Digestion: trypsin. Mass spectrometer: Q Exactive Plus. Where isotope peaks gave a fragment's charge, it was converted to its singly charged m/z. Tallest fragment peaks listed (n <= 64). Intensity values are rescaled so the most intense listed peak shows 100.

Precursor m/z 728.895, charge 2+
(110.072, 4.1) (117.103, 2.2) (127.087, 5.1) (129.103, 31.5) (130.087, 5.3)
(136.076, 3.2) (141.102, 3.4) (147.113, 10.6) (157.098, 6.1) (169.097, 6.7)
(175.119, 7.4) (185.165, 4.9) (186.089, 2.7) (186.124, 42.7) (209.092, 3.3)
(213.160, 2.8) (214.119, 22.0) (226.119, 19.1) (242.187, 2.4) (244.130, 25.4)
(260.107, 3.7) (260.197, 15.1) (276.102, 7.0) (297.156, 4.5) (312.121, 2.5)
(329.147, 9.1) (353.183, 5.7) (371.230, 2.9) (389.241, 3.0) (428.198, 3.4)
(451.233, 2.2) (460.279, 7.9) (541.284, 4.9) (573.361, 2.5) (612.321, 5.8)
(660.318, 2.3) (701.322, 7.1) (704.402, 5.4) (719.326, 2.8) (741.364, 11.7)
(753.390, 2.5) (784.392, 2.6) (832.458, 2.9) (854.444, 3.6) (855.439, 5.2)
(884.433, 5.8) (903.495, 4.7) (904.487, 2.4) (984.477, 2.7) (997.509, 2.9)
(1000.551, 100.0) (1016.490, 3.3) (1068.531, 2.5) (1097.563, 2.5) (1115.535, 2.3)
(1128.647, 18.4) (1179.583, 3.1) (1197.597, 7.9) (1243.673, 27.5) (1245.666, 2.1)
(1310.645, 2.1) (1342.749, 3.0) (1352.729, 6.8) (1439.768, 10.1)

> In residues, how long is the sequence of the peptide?
The peptide is 13 residues long.

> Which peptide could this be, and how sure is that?
NVDKPAQMLAELK (0.99)

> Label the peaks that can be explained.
{"147.113": "y1", "260.197": "y2", "389.241": "y3", "460.279": "y4", "573.361": "y5", "704.402": "y6", "832.458": "y7", "903.495": "y8", "1000.551": "y9", "1128.647": "y10", "1243.673": "y11", "1342.749": "y12", "214.119": "b2", "329.147": "b3", "753.390": "b7", "884.433": "b8", "997.509": "b9", "1197.597": "b11", "129.103": "y1-H2O", "130.087": "y1-NH3", "242.187": "y2-H2O", "371.230": "y3-H2O", "312.121": "b3-NH3", "1179.583": "b11-H2O", "186.124": "a2", "141.102": "internal PA-CO", "169.097": "internal PA", "244.130": "internal DK", "260.107": "internal QM", "297.156": "internal PAQ", "428.198": "internal PAQM", "541.284": "internal PAQML", "612.321": "internal PAQMLA"}